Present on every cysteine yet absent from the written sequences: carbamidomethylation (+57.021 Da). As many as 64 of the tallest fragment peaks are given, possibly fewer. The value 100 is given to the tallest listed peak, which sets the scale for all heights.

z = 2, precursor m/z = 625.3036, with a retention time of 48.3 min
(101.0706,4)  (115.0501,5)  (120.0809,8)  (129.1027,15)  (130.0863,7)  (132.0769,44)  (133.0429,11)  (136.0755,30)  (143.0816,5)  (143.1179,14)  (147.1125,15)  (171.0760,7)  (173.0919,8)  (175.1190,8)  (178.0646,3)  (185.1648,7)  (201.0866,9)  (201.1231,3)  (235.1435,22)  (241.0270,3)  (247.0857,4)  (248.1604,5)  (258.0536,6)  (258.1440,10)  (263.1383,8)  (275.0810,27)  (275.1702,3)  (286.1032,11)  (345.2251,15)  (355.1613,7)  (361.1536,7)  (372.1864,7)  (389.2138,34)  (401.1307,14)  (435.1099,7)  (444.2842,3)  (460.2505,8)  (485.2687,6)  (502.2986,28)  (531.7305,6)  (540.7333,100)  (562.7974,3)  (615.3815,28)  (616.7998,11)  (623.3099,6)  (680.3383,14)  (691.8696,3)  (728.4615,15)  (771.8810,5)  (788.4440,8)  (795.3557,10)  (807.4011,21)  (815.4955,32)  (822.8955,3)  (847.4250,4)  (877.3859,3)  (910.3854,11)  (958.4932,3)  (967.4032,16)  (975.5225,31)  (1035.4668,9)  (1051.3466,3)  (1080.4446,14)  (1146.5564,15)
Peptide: NCCSLLLNQK
Match confidence: almost certain
Alternatives: n/a
Molecular formula: C50H88N16O17S2
Theoretical neutral mass: 1248.5955 Da
Bonds covered: 8 of 9
Measured neutral mass: 1248.593 Da
Residues the ladder does not order: N1-C2
Peaks accounted for:
(101.0706,4) [imm(Q)]  (115.0501,5) [unknown]  (120.0809,8) [unknown]  (129.1027,15) [y1-H2O]  (130.0863,7) [y1-NH3]  (132.0769,44) [unknown]  (133.0429,11) [imm(C(cam))]  (136.0755,30) [unknown]  (143.0816,5) [unknown]  (143.1179,14) [unknown]  (147.1125,15) [y1]  (171.0760,7) [unknown]  (173.0919,8) [unknown]  (175.1190,8) [unknown]  (178.0646,3) [unknown]  (185.1648,7) [unknown]  (201.0866,9) [unknown]  (201.1231,3) [unknown]  (235.1435,22) [unknown]  (241.0270,3) [unknown]  (247.0857,4) [a2]  (248.1604,5) [unknown]  (258.0536,6) [b2-NH3]  (258.1440,10) [y2-NH3]  (263.1383,8) [unknown]  (275.0810,27) [b2]  (275.1702,3) [y2]  (286.1032,11) [unknown]  (345.2251,15) [unknown]  (355.1613,7) [unknown]  (361.1536,7) [CSL internal]  (372.1864,7) [y3-NH3]  (389.2138,34) [y3]  (401.1307,14) [unknown]  (435.1099,7) [b3]  (444.2842,3) [unknown]  (460.2505,8) [unknown]  (485.2687,6) [y4-NH3]  (502.2986,28) [y4]  (531.7305,6) [unknown]  (540.7333,100) [unknown]  (562.7974,3) [unknown]  (615.3815,28) [y5]  (616.7998,11) [unknown]  (623.3099,6) [unknown]  (680.3383,14) [unknown]  (691.8696,3) [unknown]  (728.4615,15) [y6]  (771.8810,5) [unknown]  (788.4440,8) [unknown]  (795.3557,10) [unknown]  (807.4011,21) [unknown]  (815.4955,32) [y7]  (822.8955,3) [unknown]  (847.4250,4) [unknown]  (877.3859,3) [unknown]  (910.3854,11) [unknown]  (958.4932,3) [y8-NH3]  (967.4032,16) [unknown]  (975.5225,31) [y8]  (1035.4668,9) [unknown]  (1051.3466,3) [unknown]  (1080.4446,14) [unknown]  (1146.5564,15) [unknown]

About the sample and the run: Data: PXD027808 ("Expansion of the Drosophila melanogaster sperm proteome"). The sample under study is from Drosophila melanogaster. The sample: strain: w1118; material: sperm from seminal vesicles; time: 7 days old; medium: cornmeal medium. Proteolysis was carried out with trypsin. Which instrument? Q Exactive.